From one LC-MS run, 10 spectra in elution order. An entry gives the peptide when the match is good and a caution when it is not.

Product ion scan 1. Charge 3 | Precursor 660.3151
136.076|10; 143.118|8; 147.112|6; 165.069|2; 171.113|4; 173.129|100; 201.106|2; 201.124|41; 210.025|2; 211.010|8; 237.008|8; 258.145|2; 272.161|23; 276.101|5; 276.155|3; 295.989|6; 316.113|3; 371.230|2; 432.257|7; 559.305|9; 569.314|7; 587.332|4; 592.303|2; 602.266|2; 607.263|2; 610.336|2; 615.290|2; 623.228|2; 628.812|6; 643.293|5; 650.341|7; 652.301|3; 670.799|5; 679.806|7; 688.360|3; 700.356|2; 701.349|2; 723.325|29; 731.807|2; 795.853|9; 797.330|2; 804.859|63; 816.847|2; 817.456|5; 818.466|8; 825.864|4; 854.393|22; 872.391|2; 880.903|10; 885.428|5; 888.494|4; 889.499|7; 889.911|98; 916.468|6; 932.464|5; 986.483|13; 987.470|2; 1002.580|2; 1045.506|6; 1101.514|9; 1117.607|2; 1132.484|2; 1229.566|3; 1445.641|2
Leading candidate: TVAVYSEQDTGQMHRQ[Deamidated]K
Confidence in the match: 0.99
Formula: C82H131N25O30S
Intensity explained: 77%
Fragment annotation:
136.076  imm Y
143.118  int. VA-CO
147.112  y(1)
171.113  int. VA
173.129  a(2)
201.124  b(2)
258.145  y(2)-H2O
272.161  b(3)
276.155  y(2)
371.230  b(4)
432.257  y(3)
569.314  y(4)
615.290  y(10)^2
670.799  y(11)-H2O^2
679.806  y(11)^2
700.356  y(5)
723.325  y(12)^2
795.853  y(13)-H2O^2
804.859  y(13)^2
854.393  y(14)^2
880.903  y(15)-H2O^2
885.428  y(7)
889.911  y(15)^2
986.483  y(8)
1101.514  y(9)
1229.566  y(10)
1445.641  y(12)

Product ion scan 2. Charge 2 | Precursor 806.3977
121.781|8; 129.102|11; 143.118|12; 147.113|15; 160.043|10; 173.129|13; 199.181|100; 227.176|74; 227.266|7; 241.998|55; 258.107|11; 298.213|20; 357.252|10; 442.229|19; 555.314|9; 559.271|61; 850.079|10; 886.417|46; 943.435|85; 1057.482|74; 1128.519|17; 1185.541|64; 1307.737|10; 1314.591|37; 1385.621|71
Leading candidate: IIAEGANGPT[Formyl]TPEADK
Confidence in the match: 0.45
Alternatives: IIAEGANGPTT[Formyl]PEADK - 0.45
Fragment annotation (first sequence):
129.102  y(1)-H2O
147.113  y(1)
199.181  a(2)
227.176  b(2)
258.107  int. AEG
298.213  b(3)
555.314  b(6)
559.271  y(5)
886.417  y(8)
943.435  y(9)
1057.482  y(10)
1128.519  y(11)
1185.541  y(12)
1314.591  y(13)
1385.621  y(14)

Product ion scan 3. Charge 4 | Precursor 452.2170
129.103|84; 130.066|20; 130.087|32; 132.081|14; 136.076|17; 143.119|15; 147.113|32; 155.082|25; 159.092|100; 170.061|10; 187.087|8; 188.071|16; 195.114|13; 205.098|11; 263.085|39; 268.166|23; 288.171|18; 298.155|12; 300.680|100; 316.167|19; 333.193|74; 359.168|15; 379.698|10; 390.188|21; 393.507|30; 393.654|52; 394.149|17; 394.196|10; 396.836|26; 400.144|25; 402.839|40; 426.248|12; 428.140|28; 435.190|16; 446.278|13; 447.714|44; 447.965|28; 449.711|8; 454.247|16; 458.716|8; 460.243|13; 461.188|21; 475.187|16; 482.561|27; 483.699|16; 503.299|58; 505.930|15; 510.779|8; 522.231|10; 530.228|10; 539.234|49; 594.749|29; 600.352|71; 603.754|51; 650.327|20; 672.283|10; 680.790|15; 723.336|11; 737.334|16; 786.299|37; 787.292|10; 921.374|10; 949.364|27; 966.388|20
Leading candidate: C[Pyro-carbamidomethyl]FHSRDYKEPGIWK
Confidence in the match: 0.70
Alternatives: something else - 0.30
Fragment annotation:
129.103  y(1)-H2O
130.087  y(1)-NH3
136.076  imm Y
147.113  y(1)
155.082  int. PG
159.092  imm W
263.085  a(2)
268.166  int. PGI
300.680  y(5)^2
316.167  y(2)-NH3
333.193  y(2)
359.168  int. SRD
379.698  y(12)^4
393.654  b(6)^2
400.144  a(3)
402.839  b(9)^3
428.140  b(3)
435.190  b(10)^3
446.278  y(3)
447.714  precursor-H2O^4
447.965  precursor-NH3^4
454.247  int. PGIW
460.243  y(11)^3
475.187  b(7)^2
503.299  y(4)
505.930  y(12)^3
510.779  y(8)^2
522.231  int. SRDY
530.228  b(8)-H2O^2
539.234  b(8)^2
594.749  b(9)-H2O^2
600.352  y(5)
603.754  b(9)^2
672.283  b(11)-NH3^2
680.790  b(11)^2
737.334  b(12)^2
786.299  b(6)
921.374  a(7)
949.364  b(7)

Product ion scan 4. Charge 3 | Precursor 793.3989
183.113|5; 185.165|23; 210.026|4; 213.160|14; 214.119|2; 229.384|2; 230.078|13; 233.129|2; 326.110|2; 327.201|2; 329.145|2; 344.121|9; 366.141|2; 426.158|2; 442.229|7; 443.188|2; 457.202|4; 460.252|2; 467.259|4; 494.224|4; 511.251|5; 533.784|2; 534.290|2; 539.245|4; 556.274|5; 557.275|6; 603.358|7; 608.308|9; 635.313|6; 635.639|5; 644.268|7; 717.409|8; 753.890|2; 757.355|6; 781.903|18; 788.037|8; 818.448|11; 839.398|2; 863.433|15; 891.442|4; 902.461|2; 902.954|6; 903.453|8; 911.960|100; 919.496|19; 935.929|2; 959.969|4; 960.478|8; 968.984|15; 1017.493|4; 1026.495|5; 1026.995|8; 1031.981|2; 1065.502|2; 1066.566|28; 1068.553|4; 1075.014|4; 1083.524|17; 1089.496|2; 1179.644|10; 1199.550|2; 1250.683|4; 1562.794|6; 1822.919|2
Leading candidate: IVNDNPYGN[Ammonia-loss]GTAIFTTNGATARK
Confidence in the match: 0.70
Alternatives: something else - 0.30
Fragment annotation:
185.165  a(2)
213.160  b(2)
214.119  int. VN
230.078  int. ND
327.201  b(3)
329.145  int. VND
344.121  int. NDN
442.229  b(4)
443.188  int. VNDN
460.252  y(9)^2
533.784  y(10)^2
534.290  y(10)^2+i
539.245  b(5)-NH3
556.274  b(5)
603.358  y(6)
635.313  b(6)-H2O
717.409  y(7)
781.903  y(16)^2
818.448  y(8)
863.433  y(17)^2
902.461  y(9)-NH3
902.954  y(18)-H2O^2
903.453  y(18)-NH3^2
911.960  y(18)^2
919.496  y(9)
959.969  y(19)-H2O^2
960.478  y(19)-NH3^2
968.984  y(19)^2
1017.493  y(20)-H2O^2
1026.495  y(20)^2
1026.995  y(20)^2+i
1066.566  y(10)
1075.014  y(21)-NH3^2
1083.524  y(21)^2
1179.644  y(11)
1250.683  y(12)
1562.794  y(16)
1822.919  y(18)

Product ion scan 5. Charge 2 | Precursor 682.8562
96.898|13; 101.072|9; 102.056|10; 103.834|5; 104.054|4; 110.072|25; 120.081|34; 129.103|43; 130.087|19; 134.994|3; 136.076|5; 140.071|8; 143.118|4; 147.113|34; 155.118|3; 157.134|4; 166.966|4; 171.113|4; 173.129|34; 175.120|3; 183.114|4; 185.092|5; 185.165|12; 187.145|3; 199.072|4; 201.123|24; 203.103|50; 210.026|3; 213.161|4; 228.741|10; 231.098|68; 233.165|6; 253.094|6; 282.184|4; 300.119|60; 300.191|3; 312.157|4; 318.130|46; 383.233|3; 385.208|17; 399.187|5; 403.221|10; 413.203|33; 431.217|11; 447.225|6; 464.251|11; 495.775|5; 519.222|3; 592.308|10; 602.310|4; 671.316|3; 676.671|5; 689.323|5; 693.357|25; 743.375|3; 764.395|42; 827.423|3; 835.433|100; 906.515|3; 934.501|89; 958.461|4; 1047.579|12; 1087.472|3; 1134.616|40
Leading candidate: TESIVAATQW[Dioxidation]VK
Confidence in the match: 0.90
Formula: C60H97N15O21
Intensity explained: 79%
Fragment annotation:
101.072  imm Q
102.056  imm E
129.103  y(1)-H2O
130.087  y(1)-NH3
143.118  int. VA-CO
147.113  y(1)
171.113  int. VA
173.129  int. SI-CO
183.114  int. SI-H2O
185.165  int. IV-CO
201.123  int. SI
203.103  a(2)
213.161  int. IV
231.098  b(2)
282.184  int. SIV-H2O
300.119  b(3)-H2O
300.191  int. SIV
318.130  b(3)
403.221  a(4)
413.203  b(4)-H2O
431.217  b(4)
447.225  y(3)-NH3
464.251  y(3)
519.222  int. ATQW[Dioxidation]
592.308  y(4)
693.357  y(5)
764.395  y(6)
835.433  y(7)
934.501  y(8)
1047.579  y(9)
1134.616  y(10)

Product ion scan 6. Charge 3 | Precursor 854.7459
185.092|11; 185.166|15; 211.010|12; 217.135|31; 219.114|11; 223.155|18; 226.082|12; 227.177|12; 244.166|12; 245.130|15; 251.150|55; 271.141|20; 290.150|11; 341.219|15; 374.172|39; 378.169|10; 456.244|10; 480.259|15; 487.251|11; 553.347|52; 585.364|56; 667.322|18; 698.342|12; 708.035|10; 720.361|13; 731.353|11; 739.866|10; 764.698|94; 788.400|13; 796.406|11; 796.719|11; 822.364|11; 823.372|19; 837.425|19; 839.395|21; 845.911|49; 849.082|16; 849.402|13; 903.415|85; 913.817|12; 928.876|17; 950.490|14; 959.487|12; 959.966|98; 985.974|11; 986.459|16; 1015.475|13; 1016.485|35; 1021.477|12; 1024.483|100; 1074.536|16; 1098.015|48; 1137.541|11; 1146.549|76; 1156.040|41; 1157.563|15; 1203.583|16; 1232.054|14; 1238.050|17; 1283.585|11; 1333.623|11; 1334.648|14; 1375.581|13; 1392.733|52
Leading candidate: VGNPFELDTQQGPQVDKEQ[Deamidated]FER
Confidence in the match: 0.80
Alternatives: VGNPFELDTQQGPQ[Deamidated]VDKEQFER - 0.15
Fragment annotation (first sequence):
271.141  b(3)
374.172  int. PFE
667.322  y(11)^2
731.353  y(12)^2
764.698  y(19)^3
837.425  y(6)
845.911  y(14)^2
849.082  precursor-NH3^3
903.415  y(15)^2
959.966  y(16)^2
1015.475  y(17)-H2O^2
1024.483  y(17)^2
1098.015  y(18)^2
1137.541  y(19)-H2O^2
1146.549  y(19)^2
1203.583  y(20)^2
1232.054  y(21)^2
1333.623  y(11)

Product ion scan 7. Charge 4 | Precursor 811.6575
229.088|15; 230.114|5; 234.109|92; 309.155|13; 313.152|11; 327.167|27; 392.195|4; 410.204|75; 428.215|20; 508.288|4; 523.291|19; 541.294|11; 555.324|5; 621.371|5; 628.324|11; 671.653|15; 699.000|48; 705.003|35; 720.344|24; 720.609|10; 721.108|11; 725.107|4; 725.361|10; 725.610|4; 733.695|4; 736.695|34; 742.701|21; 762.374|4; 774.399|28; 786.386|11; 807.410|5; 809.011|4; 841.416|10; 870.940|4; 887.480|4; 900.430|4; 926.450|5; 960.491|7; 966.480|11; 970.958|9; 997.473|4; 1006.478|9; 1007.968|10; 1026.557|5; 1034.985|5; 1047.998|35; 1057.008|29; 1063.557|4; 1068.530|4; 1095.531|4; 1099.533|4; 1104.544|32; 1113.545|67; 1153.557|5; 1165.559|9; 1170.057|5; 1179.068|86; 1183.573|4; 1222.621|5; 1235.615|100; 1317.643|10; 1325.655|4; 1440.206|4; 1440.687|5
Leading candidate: VISHAISEHVEDAGVHSGDATLMLPTQTISQ
Confidence in the match: 0.90
Formula: C138H223N39O49S
Intensity explained: 63%
Fragment annotation:
230.114  int. TQ
234.109  y(2)
309.155  int. PTQ-H2O
327.167  int. PTQ
428.215  int. PTQT
508.288  b(5)
621.371  b(6)
705.003  b(21)^3
742.701  b(22)^3
774.399  y(7)
786.386  b(23)^3
807.410  precursor-NH3^4
841.416  b(16)^2
887.480  y(8)
966.480  b(28)^3
970.958  b(19)^2
997.473  b(20)-H2O^2
1006.478  b(20)^2
1047.998  b(21)-H2O^2
1057.008  b(21)^2
1104.544  b(22)-H2O^2
1113.545  b(22)^2
1170.057  b(23)-H2O^2
1179.068  b(23)^2
1235.615  b(24)^2
1317.643  b(12)
1325.655  b(26)-H2O^2
1440.206  b(28)-H2O^2
1440.687  b(28)-NH3^2

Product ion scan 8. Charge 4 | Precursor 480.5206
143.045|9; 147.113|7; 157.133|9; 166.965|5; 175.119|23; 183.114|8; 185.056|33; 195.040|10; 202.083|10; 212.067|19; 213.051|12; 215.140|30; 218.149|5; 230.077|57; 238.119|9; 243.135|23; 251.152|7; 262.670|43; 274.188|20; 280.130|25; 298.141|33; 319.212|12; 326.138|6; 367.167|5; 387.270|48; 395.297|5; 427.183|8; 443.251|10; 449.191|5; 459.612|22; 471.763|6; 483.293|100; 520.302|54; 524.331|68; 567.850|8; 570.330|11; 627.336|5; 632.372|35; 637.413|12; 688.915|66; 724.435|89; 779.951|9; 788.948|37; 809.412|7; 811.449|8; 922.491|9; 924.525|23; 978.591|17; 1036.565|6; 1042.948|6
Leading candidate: DNLEALQ[Deamidated]RPMLLHLVR
Confidence in the match: 0.99
Formula: C84H143N25O24S
Intensity explained: 71%
Fragment annotation:
175.119  y(1)
202.083  a(2)
212.067  b(2)-H2O
213.051  b(2)-NH3
215.140  int. LE-CO
230.077  b(2)
243.135  int. LE
251.152  int. LH
262.670  y(4)^2
274.188  y(2)
319.212  y(5)^2
326.138  b(3)-NH3
387.270  y(3)
459.612  y(11)^3
483.293  y(12)^3
524.331  y(4)
567.850  y(9)^2
632.372  y(10)^2
637.413  y(5)
688.915  y(11)^2
724.435  y(12)^2
779.951  y(13)-H2O^2
788.948  y(13)^2
978.591  y(8)

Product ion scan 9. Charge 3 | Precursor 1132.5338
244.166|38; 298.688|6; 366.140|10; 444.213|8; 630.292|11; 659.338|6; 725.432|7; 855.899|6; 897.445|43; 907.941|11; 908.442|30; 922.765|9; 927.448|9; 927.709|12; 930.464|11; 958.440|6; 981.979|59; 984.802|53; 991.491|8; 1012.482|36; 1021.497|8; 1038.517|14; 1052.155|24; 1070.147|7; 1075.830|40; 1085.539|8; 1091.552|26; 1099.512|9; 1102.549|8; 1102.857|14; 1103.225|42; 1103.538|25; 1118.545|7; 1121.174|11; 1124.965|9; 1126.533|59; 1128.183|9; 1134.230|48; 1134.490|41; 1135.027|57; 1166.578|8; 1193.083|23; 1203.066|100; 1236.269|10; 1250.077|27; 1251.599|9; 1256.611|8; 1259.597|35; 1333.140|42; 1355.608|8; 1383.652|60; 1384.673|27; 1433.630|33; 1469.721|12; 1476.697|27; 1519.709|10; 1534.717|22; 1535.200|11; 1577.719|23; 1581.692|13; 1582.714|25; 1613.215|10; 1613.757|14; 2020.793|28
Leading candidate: no peptide assigned

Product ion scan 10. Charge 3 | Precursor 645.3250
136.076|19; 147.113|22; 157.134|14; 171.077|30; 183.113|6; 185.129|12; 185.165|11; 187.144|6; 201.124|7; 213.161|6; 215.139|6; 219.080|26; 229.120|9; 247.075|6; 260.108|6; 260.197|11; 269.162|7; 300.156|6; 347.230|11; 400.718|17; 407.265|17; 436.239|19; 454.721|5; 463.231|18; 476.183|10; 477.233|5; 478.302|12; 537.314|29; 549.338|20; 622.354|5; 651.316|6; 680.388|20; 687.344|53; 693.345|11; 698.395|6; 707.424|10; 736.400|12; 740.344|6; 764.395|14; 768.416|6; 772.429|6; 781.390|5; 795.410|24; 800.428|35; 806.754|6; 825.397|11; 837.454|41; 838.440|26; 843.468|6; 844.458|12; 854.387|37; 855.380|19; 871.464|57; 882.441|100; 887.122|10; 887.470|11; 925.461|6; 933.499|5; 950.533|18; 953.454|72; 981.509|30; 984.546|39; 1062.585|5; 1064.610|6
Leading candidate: GAMLTHENVVSN[Deamidated]MAAFLK
Confidence in the match: 0.99
Formula: C84H136N22O26S2
Intensity explained: 35%
Fragment annotation:
147.113  y(1)
260.108  b(3)
260.197  y(2)
407.265  y(3)
477.233  b(9)^2
478.302  y(4)
549.338  y(5)
680.388  y(6)
740.344  b(7)
781.390  y(14)^2
795.410  y(7)
854.387  b(8)
882.441  y(8)
925.461  a(9)
953.454  b(9)
981.509  y(9)

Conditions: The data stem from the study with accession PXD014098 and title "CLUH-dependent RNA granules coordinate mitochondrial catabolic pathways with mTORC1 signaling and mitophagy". The biological source of the sample is Mus musculus. The study asks how the mRNA-binding protein CLUH organises mitochondrial metabolism in liver cells in response to nutrients. Label-free proteomics compared primary hepatocytes from liver-specific Cluh knockout mice and wild-type littermates, under basal glucose-rich medium and after 2 h of HBSS starvation. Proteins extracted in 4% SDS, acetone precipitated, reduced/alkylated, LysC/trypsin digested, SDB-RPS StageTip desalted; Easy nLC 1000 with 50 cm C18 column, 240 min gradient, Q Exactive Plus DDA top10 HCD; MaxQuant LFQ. The sample: material: primary hepatocytes; genotype: liver-specific Cluh knockout. Proteins were subjected to digestion with trypsin. Fragmentation | HCD.